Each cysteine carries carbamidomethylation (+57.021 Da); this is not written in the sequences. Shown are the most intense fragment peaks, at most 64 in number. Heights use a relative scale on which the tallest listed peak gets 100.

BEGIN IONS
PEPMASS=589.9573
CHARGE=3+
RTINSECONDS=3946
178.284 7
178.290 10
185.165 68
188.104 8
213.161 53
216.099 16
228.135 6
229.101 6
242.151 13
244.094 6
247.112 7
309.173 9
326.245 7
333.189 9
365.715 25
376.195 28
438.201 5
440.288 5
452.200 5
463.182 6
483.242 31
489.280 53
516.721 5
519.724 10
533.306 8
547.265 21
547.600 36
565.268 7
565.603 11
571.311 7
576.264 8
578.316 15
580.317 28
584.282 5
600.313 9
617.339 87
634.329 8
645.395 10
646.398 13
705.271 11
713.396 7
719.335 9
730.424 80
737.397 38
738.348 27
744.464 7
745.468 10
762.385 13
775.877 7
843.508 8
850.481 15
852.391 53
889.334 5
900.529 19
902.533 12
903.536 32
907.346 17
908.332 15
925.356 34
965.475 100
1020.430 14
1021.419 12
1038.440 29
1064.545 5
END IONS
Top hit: unassigned
Precursor neutral mass: 1766.850 Da

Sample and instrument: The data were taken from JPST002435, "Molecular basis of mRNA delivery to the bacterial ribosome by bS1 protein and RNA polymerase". The sample was prepared from Escherichia coli. Sample details: fraction: peptide SEC fraction 10. Protein digestion was performed with trypsin. Spectra were recorded on Orbitrap Fusion Lumos using HCD fragmentation.